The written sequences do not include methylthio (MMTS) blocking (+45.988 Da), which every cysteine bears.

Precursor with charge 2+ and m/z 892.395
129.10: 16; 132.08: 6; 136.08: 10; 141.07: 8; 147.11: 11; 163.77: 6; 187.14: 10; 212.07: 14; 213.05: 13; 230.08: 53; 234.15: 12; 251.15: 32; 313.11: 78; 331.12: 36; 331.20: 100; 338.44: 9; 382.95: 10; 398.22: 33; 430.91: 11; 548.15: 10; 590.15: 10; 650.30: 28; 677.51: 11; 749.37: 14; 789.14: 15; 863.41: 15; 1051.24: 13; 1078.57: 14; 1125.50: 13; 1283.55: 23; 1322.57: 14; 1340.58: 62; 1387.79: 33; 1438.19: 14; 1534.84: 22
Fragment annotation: 147.11 [y1] | 234.15 [y2] | 331.20 [y3] | 650.30 [y6] | 749.37 [y7] | 863.41 [y8] | 1125.50 [y10] | 1283.55 [y12] | 1340.58 [y13] | 230.08 [b2] | 331.12 [b3] | 129.10 [y1-H2O] | 1322.57 [y13-H2O] | 212.07 [b2-H2O] | 213.05 [b2-NH3] | 313.11 [b3-H2O]
What it could be: {"NDTLGGTCLNVGCIPSK": "high, 99%"}
Formula: C71H122N20O25S4; Monoisotopic mass: 1782.7773 Da; Organism: Diaphorina citri; Precursor neutral mass: 1782.775 Da; Residues the ladder does not order: N1-D2, G6-T7, C8-L9, G12-I14

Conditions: Derived from Diaphorina citri. The study compares protein profiles of blue and non-blue (gray and yellow) color morphs of the Asian citrus psyllid, which differ in flight capacity and in how efficiently they transmit the Huanglongbing-associated bacterium. It also asks how infection with that bacterium changes the abundance of immunity-related proteins in each morph. The digesting enzyme was trypsin. Recorded on Q Exactive.